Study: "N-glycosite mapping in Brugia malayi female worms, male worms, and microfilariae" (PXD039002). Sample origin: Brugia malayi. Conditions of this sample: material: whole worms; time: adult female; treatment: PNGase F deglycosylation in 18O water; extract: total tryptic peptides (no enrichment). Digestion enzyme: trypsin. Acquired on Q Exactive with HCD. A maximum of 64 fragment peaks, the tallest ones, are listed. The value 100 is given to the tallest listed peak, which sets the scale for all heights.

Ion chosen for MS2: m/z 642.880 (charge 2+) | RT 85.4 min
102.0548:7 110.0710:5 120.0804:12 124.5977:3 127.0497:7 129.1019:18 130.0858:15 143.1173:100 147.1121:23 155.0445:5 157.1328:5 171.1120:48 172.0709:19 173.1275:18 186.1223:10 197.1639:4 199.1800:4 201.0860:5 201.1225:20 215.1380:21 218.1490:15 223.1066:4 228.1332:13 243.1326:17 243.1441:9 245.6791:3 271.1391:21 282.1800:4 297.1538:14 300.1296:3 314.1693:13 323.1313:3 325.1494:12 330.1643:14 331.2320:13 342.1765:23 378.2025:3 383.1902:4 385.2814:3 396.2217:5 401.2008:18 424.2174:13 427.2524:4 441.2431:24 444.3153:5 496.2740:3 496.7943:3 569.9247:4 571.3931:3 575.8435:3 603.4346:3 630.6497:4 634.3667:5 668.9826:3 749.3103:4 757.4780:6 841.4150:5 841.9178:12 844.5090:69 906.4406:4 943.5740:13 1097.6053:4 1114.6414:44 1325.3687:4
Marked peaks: E immonium (102.0548), y1-H2O (129.1019), y1-NH3 (130.0858), a2 (143.1173), y1 (147.1121), b2 (171.1120), int GN (172.0709), int EA (201.0860), y2-NH3 (201.1225), int LE-CO (215.1380), y2 (218.1490), b3 (228.1332), int LE (243.1326), int VGN (271.1391), int LEA (314.1693), b4-NH3 (325.1494), int SLE (330.1643), y3 (331.2320), b4 (342.1765), int SLEA (401.2008), b5-NH3 (424.2174), int LEAI (427.2524), b5 (441.2431), y4 (444.3153), p-NH3++ (634.3667), y7 (757.4780), y8 (844.5090), y9 (943.5740), y11-NH3 (1097.6053), y11 (1114.6414)
Top hit: AVGNVSLEAILAK
Conf.: 99%
Other contenders: none found
Explained intensity: 77%
Bond coverage: 9 of 12
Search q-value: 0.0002
Protein match: Large ribosomal subunit protein eL24 (bma-rpl-24.1, A0A1P6BLT2)
Protein positions: 84-96
Observed mass: 1283.745 Da
Residues the ladder does not order: A1-V2, L7-A9